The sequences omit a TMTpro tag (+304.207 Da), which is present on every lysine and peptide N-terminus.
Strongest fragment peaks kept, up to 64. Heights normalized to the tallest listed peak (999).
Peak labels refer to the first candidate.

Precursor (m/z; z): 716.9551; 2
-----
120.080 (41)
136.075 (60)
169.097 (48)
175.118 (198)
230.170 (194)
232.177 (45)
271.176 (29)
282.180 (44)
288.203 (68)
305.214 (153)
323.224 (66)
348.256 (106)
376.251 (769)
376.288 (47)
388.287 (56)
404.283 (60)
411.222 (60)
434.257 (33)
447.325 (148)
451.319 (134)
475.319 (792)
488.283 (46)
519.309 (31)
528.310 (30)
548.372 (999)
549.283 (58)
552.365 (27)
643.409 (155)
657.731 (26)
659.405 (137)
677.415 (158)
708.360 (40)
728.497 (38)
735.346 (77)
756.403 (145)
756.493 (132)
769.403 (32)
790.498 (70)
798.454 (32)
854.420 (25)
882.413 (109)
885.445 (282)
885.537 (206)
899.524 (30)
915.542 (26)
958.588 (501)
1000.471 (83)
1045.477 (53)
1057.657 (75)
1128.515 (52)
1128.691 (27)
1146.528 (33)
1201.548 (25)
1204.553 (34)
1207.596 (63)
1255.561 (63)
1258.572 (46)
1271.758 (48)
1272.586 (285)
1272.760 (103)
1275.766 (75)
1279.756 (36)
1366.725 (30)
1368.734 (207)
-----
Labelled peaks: 451.319 -> y1; 548.372 -> y2; 677.415 -> y3; 790.498 -> y4; 958.588 -> y6; 1057.657 -> y7; 376.251 -> b1; 475.319 -> b2; 643.409 -> b4; 756.493 -> b5; 885.537 -> b6; 659.405 -> y3-H2O; 348.256 -> a1; 447.325 -> a2; 728.497 -> a5; 169.097 -> internal-PA; 282.180 -> internal-PAI; 411.222 -> internal-PAIE; 305.214 -> intact tag
Likeliest peptide: AVPAIEPK (confidence 0.99)
Mods: only the fixed ones
Chemical formula: C54[13C]14H115N11[15N]4O17
Precursor mass error: +0.7 ppm
From protein: Cardiomyopathy-associated protein 5 (Cmya5, Q70KF4)
Organism: Mus musculus
Precursor neutral mass: 1431.896 Da
Order not shown by the fragments: P3-A4

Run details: The sample was prepared from Mus musculus. Tissue pulverised in liquid nitrogen; whole-tissue lysate in Laemmli buffer or low-soluble fraction after SDS/water washes; S-Trap trypsin digestion, TMT16plex labelling, high-pH RP fractionation; nano-LC C18 on Orbitrap Fusion Lumos, positive DDA. The sample: strain: C57BL/6J; genotype: wild type; mixed in run: ages 6, 15, 24 and 30 months. Proteins were cut into peptides with trypsin. Note that the instrument was Orbitrap Fusion Lumos.